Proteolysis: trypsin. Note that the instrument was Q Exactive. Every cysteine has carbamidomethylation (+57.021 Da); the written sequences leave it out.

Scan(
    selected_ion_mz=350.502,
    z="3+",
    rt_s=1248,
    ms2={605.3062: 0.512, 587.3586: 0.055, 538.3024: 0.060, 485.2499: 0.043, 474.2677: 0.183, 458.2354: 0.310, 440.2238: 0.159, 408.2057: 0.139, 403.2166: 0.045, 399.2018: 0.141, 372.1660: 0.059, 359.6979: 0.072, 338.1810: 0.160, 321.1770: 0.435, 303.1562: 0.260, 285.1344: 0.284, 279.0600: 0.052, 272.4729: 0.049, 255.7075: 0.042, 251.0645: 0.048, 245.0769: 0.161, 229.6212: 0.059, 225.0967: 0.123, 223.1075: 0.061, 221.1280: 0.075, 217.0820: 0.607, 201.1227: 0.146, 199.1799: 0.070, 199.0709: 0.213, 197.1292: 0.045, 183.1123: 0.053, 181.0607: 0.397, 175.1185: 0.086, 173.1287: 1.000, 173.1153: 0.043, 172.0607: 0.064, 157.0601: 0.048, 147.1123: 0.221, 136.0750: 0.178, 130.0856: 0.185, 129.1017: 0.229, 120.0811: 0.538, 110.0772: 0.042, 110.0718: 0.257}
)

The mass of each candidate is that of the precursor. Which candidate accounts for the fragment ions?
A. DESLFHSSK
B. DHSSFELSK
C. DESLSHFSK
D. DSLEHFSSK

Selected: A, DESLFHSSK. The b and y ion matches total 9 for A, 2 for B, 6 for C and 4 for D.

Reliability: confident, 99%
Fragment assignments:
110.0718 immonium H
120.0811 immonium F
129.1017 y1-H2O
130.0856 y1-NH3
147.1123 y1
173.1287 int(SL-CO)
183.1123 int(SL-H2O)
201.1227 int(SL)
217.0820 a2
225.0967 int(HS)
229.6212 y4^2+
245.0769 b2
285.1344 int(FH)
303.1562 y5^2+
321.1770 y3
359.6979 y6^2+
372.1660 int(FHS)
403.2166 y7^2+
440.2238 y4-H2O
458.2354 y4
485.2499 int(SLFH)
605.3062 y5